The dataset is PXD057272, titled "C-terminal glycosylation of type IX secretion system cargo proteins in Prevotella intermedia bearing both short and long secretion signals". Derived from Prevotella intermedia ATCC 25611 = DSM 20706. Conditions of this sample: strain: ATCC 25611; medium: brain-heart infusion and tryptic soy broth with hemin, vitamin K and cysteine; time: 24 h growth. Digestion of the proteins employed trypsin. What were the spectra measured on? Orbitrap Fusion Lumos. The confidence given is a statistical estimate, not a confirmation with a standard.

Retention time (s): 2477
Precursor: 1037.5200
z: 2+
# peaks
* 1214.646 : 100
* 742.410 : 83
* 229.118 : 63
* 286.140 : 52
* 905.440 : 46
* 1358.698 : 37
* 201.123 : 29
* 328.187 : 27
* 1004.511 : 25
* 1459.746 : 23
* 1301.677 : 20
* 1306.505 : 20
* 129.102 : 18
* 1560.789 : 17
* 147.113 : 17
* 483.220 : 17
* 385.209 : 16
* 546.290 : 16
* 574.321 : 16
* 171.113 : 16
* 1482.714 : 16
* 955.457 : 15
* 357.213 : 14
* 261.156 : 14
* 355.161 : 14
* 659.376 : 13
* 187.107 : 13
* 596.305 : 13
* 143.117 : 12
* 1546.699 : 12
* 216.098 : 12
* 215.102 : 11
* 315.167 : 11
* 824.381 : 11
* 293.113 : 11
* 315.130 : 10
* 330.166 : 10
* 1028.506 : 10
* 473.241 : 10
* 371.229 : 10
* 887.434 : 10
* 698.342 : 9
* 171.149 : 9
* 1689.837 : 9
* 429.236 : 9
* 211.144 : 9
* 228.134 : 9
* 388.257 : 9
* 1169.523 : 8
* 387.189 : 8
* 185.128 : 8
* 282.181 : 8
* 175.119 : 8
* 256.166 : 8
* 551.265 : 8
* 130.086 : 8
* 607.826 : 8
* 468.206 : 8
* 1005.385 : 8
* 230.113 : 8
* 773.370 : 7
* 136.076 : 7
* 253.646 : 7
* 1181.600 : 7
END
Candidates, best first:
- GLDVETTGSPIVM[Dioxidation]PAGEQIK	0.90
Mods: dioxidation on M13
Calculated monoisotopic mass: 2073.0300 Da
Error: -2.2 ppm
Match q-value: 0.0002
Organism: Prevotella intermedia
Residues whose order the peaks leave open: G1-L2, P10-I11, P14-A15, G16-E17, Q18-I19
Labelled peaks: 1214.646 y11, 742.410 y7, 229.118 internal LD, 286.140 b3, 905.440 y8, 1358.698 y13, 201.123 internal LD-28, 328.187 internal LDV, 1004.511 y9, 1459.746 y14, 1301.677 y12, 129.102 y1-18, 1560.789 y15, 147.113 y1, 483.220 internal PAGEQ, 385.209 b4, 574.321 y5, 171.113 b2, 1482.714 b15-18, 357.213 a4, 355.161 internal PAGE, 187.107 internal DV-28, 596.305 internal PAGEQI, 143.117 a2, 215.102 internal DV, 315.130 internal GEQ, 330.166 internal VET, 473.241 internal PIVM[Dioxidation], 371.229 y3-17, 887.434 y8-18, 698.342 b7-18, 1689.837 y16, 211.144 internal PI, 388.257 y3, 130.086 y1-17, 607.826 y11(2+), 773.370 b8